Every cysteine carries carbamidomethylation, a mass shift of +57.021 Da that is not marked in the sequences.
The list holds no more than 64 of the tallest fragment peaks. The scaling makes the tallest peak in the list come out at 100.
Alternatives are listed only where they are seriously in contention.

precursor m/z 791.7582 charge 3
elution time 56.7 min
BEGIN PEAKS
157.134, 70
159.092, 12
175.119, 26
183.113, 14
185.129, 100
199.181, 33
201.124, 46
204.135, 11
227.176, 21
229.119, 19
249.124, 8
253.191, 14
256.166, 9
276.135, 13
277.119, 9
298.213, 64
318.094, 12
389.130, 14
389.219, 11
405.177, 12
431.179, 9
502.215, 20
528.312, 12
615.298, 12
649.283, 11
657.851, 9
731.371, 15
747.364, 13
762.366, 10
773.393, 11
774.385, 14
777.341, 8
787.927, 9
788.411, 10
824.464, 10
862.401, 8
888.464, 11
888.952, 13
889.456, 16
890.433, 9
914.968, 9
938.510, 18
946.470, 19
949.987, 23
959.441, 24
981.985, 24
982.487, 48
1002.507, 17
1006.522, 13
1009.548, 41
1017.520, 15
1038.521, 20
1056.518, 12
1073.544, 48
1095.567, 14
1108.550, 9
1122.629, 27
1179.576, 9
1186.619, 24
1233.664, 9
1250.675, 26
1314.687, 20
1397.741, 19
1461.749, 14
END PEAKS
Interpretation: ALLLADSDLYKPSNGMRPNVAK (90%)
Mods: none
Chemical formula: C104H173N29O32S
Calculated mass: 2372.2522 Da
Matched intensity: 49%
Cleavages seen: 9 of 21
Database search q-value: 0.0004
Identified fragments: {"157.134": "a2", "185.129": "b2", "201.124": "y2-NH3", "298.213": "b3", "318.094": "internal-DSD", "389.130": "internal-ADSD", "389.219": "internal-YKP", "431.179": "internal-DSDL", "528.312": "y5", "731.371": "y13++", "787.927": "y14++", "888.952": "y16++", "889.456": "y16++ M+1", "914.968": "b17-NH3++", "946.470": "y17++", "981.985": "y18++", "982.487": "y18++ M+1", "1038.521": "y19++", "1056.518": "y10-NH3", "1073.544": "y10", "1186.619": "b11-NH3", "1461.749": "y13"}

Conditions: Digested with trypsin. Analysis was carried out on Orbitrap Fusion Lumos.